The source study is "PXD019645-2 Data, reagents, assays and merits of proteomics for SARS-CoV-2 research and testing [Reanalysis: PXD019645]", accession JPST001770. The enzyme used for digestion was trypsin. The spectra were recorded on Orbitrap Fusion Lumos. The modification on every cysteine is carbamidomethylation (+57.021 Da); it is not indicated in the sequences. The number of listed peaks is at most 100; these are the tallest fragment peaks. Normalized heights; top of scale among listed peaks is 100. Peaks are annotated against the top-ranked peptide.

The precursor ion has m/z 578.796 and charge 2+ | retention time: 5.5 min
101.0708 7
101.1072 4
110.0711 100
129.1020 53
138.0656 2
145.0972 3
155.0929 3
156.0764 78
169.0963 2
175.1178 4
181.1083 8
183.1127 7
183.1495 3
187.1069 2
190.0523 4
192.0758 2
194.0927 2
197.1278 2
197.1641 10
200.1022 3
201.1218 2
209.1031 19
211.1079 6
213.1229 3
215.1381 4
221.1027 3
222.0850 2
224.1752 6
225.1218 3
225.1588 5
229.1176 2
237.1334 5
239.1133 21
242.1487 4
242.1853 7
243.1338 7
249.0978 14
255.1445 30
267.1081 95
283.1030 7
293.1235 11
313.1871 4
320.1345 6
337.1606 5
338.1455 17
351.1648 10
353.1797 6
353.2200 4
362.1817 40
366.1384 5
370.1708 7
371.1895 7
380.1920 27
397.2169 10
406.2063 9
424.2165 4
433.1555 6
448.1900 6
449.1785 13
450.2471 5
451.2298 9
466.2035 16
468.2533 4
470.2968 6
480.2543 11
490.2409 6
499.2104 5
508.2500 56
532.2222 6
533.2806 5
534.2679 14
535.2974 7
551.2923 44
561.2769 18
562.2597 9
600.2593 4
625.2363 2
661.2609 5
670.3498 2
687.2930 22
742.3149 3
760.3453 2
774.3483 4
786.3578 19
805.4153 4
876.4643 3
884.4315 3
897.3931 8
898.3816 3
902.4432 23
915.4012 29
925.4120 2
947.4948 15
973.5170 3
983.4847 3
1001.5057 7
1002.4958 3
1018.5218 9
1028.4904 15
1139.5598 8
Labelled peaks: 101.1072: a1, 110.0711: Imm-H, 138.0656: y1-H2O, 156.0764: y1, 224.1752: b2-H2O, 225.1588: b2-NH3, 237.1334: y2-H2O, 242.1853: b2, 255.1445: y2, 353.2200: b3-H2O, 370.1708: y3, 433.1555: STED internal, 470.2968: b4, 499.2104: y4, 600.2593: y5, 687.2930: y6, 786.3578: y7, 884.4315: b8-H2O, 897.3931: y8-H2O, 902.4432: b8, 915.4012: y8, 973.5170: a9, 1001.5057: b9, 1028.4904: y9
ID: KLEVSTEDVH [99%]
Elemental formula: C49H81N13O19
Calculated monoisotopic mass: 1155.5772 Da
Intensity explained: 34%
Bonds covered: 9 of 9
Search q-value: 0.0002
Measured neutral mass: 1155.577 Da